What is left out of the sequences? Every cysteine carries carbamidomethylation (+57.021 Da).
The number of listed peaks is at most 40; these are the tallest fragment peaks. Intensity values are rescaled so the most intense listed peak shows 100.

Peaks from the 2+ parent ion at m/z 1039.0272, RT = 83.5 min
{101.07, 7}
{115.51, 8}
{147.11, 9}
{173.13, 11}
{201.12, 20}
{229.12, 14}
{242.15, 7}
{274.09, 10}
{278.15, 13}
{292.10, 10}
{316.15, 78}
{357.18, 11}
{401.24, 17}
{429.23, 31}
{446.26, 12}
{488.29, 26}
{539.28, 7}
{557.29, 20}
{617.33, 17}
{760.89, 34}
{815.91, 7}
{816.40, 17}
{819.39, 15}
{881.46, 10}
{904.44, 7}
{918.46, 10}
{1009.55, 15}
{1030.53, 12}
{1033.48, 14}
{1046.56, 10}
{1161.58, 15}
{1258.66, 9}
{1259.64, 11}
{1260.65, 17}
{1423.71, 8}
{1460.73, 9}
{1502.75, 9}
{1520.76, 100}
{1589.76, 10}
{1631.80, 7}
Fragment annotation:
- 147.11: y(1) +K
- 278.15: y(2) +M
- 488.29: y(4) +PL
- 617.33: y(5) +E
- 819.39: y(7) +SD
- 918.46: y(8) +V
- 1046.56: y(9) +K
- 1161.58: y(10) +D
- 1260.65: y(11) +V
- 1423.71: y(12) +Y
- 1520.76: y(13) +P
- 760.89: y(13)²⁺
- 881.46: y(15)²⁺ +LQ
- 201.12: b(2) +SL
- 316.15: b(3) +D
- 429.23: b(4) +L
- 557.29: b(5) +Q
- 1258.66: b(11)
- 1460.73: b(13) +SD
- 1589.76: b(14) +E
- 1502.75: y(13)-H2O
- 1631.80: y(14)-NH3
- 815.91: y(14)-H2O²⁺
- 816.40: y(14)-NH3²⁺
- 539.28: b(5)-H2O
- 173.13: a(2)
- 401.24: a(4)
- 229.12: internal LD
- 242.15: internal LQ
- 357.18: internal DLQ
- 101.07: Q immonium
Suggested sequence: SLDLQPYVDKVSDEPLMK
Posterior probability: 99%
Also possible: none
PTMs: none | Formula: C92H149N21O31S | Calculated mass: 2076.0449 Da | Error: -2.4 ppm | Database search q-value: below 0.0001 | Neutral mass: 2076.040 Da | Order not fixed by the main ion series: S1-L2, S12-D13, P15-L16

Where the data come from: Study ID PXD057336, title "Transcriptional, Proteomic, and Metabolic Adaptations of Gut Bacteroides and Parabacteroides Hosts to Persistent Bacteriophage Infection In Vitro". Protein digestion was performed with trypsin. These are HCD spectra acquired on Orbitrap Exploris 480.